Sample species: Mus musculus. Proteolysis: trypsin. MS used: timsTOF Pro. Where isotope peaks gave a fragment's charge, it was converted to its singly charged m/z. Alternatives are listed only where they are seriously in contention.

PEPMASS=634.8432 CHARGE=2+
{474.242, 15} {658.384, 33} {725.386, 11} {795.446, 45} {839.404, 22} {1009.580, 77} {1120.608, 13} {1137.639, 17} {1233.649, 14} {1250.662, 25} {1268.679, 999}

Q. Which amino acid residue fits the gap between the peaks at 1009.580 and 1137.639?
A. Observed 128.059, residue mass 128.059, matched to glutamine (Q).

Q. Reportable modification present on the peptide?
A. Yes. Modification(s): hydroxyisobutyrylation on K3.

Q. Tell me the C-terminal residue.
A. R, that is, arginine.

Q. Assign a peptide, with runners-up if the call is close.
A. MQK[hydroxyisobutyryl]HLDLAAR - highly likely

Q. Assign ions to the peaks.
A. b3 at 474.242, y6 at 658.384, y7 at 795.446, b6 at 839.404, y8 at 1009.580, y9-NH3 at 1120.608, y9 at 1137.639, prec at 1268.679

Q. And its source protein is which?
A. Mitochondrial inner membrane protein OXA1L (Oxa1l, Q8BGA9), residues 380 to 389.